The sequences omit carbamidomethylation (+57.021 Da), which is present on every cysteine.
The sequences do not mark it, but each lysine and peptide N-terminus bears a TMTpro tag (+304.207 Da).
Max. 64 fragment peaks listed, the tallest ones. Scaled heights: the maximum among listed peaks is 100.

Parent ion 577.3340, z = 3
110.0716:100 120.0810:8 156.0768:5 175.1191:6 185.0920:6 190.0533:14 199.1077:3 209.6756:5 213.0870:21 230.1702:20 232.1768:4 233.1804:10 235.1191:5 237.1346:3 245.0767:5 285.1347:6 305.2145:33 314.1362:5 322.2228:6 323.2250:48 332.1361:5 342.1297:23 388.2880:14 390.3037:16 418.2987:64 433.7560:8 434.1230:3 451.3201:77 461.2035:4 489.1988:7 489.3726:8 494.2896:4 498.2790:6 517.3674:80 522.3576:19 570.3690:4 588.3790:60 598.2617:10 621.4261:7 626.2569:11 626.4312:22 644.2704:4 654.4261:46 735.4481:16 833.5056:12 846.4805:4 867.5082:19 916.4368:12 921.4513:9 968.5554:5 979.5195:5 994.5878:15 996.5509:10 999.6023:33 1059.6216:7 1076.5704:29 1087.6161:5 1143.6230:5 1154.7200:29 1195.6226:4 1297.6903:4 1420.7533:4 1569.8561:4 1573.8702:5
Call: LVHPDEFHK, probability 0.99
Modified residues: only the fixed ones
Molecular formula: C68[13C]14H126N16[15N]4O20
Calculated mass: 1728.9808 Da
Mass error: -0.4 ppm
Matched intensity: 64%
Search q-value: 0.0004
Organism: Python bivittatus
Precursor neutral mass: 1728.980 Da
Matched peaks:
m/z 110.0716: imm H
m/z 120.0810: imm F
m/z 185.0920: int(PD-CO)
m/z 213.0870: int(PD)
m/z 235.1191: int(HP)
m/z 237.1346: int(VH)
m/z 245.0767: int(DE)
m/z 285.1347: int(FH)
m/z 305.2145: tag ion
m/z 342.1297: int(PDE)
m/z 390.3037: a1
m/z 418.2987: b1
m/z 433.7560: b5 2+
m/z 451.3201: y1
m/z 489.1988: int(PDEF)
m/z 489.3726: a2
m/z 498.2790: b6 2+
m/z 517.3674: b2
m/z 570.3690: y2-H2O
m/z 588.3790: y2
m/z 626.2569: int(PDEFH)
m/z 626.4312: a3
m/z 654.4261: b3
m/z 735.4481: y3
m/z 846.4805: y4-H2O
m/z 979.5195: y5
m/z 1076.5704: y6
m/z 1195.6226: y7-H2O

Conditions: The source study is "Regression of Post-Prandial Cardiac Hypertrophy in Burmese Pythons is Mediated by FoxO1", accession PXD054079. In terms of species, the sample is from Python bivittatus. Sample conditions: material: heart ventricle tissue; mixed: pooled feeding timepoints (TMT multiplex). Protein cleavage by trypsin. MS/MS acquired on Q Exactive HF-X. Fragment m/z values are singly charged equivalents where a charge could be assigned, and as recorded otherwise.